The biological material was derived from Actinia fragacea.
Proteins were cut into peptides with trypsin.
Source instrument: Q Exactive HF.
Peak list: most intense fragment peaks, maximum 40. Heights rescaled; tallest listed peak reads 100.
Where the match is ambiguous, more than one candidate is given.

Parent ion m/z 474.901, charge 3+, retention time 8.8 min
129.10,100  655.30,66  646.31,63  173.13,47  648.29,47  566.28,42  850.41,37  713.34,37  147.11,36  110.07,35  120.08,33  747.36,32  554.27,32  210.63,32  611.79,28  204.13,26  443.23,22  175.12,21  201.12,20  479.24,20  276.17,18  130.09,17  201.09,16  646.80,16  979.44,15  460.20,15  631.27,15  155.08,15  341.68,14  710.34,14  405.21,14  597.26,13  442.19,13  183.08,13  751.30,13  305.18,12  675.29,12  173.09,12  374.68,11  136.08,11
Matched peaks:
147.11,y1
204.13,y2
305.18,y3
479.24,y5
566.28,y6
713.34,y7
850.41,y8
979.44,y9
554.27,y10^2
611.79,y11^2
655.30,y12^2
201.12,b2
710.34,b6
129.10,y1-H2O
130.09,y1-NH3
173.13,a2
460.20,internal SDKE
110.07,Imm-H
120.08,Imm-F
What it could be:
1) LSDKEHFSSSTGK - 0.99
Mods: none; Calculated monoisotopic mass: 1421.6787 Da; Observed mass: 1421.681 Da; Stretches of unproven order: none